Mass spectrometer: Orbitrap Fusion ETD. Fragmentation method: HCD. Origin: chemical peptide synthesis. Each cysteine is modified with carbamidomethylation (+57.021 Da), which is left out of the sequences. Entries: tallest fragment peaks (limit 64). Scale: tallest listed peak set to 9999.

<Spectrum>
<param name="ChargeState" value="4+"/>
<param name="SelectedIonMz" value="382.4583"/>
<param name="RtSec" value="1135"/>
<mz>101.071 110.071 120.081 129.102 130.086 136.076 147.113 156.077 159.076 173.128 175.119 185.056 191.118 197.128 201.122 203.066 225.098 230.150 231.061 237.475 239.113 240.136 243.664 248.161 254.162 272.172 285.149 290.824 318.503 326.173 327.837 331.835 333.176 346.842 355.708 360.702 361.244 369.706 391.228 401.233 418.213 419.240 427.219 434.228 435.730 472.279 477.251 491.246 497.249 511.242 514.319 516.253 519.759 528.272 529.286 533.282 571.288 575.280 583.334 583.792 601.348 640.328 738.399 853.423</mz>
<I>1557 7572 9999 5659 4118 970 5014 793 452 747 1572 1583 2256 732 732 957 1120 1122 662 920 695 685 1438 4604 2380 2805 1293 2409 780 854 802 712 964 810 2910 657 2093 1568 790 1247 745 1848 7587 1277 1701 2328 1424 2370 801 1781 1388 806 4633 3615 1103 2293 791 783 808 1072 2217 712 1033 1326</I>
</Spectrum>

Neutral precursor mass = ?
1525.804 Da, the result of (m/z minus 1.00728) times 4.

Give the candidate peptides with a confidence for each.
PRFLSHDQGQLTK
Estimated confidence: 0.99

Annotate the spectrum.
- 101.071: imm. Q
- 110.071: imm. H
- 120.081: imm. F
- 129.102: y1-H2O
- 130.086: y1-NH3
- 147.113: y1
- 201.122: b3++
- 225.098: SH internal
- 230.150: y2-H2O
- 248.161: y2
- 254.162: b2
- 285.149: b7+++
- 327.837: b8+++
- 346.842: b9+++
- 360.702: b6-H2O++
- 361.244: y3
- 369.706: b6++
- 401.233: b3
- 418.213: b7-H2O++
- 427.219: b7++
- 472.279: y4-NH3
- 477.251: y12+++
- 491.246: b8++
- 511.242: b9-NH3++
- 514.319: b4
- 519.759: b9++
- 529.286: y5-NH3
- 575.280: b10-NH3++
- 583.334: b5-H2O
- 583.792: b10++
- 601.348: b5
- 640.328: b11++
- 738.399: b6
- 853.423: b7

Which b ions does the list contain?
b2, b3, b4, b5, b6, b7, b8, b9, b10 and b11.

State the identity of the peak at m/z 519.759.
What appears at m/z 519.759 is b9++, namely the first 9 residues (PRFLSHDQG), charge 2+.